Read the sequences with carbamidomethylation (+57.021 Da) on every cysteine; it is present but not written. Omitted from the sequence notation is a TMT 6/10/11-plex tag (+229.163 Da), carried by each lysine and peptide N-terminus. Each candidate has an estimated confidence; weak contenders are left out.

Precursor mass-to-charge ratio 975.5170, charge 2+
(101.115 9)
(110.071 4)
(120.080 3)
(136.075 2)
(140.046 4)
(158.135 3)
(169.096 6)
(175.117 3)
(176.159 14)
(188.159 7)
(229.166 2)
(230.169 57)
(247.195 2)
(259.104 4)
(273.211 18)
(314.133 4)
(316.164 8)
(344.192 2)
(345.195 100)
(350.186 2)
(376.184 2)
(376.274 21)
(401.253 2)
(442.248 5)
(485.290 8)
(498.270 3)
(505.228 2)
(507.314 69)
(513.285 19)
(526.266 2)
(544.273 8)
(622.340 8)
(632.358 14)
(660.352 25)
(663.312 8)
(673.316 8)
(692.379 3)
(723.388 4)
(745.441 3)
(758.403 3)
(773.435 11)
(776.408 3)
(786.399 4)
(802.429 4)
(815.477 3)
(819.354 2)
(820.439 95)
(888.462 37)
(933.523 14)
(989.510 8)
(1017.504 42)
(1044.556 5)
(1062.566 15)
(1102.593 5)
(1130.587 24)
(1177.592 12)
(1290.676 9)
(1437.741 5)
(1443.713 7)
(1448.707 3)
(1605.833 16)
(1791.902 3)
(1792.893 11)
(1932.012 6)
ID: DPAFLDEIPTDMK
Chance of being right: 0.99
Modified residues: only the fixed ones
Bond coverage: 12 of 12
Observed mass: 1949.019 Da
Residues the ladder does not order: none
Ions assigned: 345.195 = b(1), 820.439 = y(5), 507.314 = y(2), 230.169 = whole tag, 1017.504 = b(7), 888.462 = b(6), 660.352 = b(4), 1130.587 = b(8), 376.274 = y(1), 513.285 = b(3), 1605.833 = y(12), 1062.566 = y(7), 933.523 = y(6), 632.358 = a(4), 1177.592 = y(8), 773.435 = b(5), 1290.676 = y(9), 316.164 = internal PAF, 485.290 = a(3), 544.273 = internal PAFLD, 622.340 = y(3), 673.316 = internal PAFLDE, 989.510 = a(7), 1443.713 = b(11), 169.096 = internal PA, 1102.593 = a(8), 1437.741 = y(10), 1044.556 = y(7)-H2O, 442.248 = b(2), 802.429 = y(5)-H2O, 723.388 = y(4), 314.133 = internal PTD, 120.080 = Imm-F, 745.441 = a(5), 376.184 = internal FLD, 505.228 = internal FLDE

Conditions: The sample under study is from Nematostella vectensis. Sample details: material: decellularized mesoglea (extracellular matrix). Protease for the digest: trypsin. The mass spectrometer used for acquisition was Q Exactive.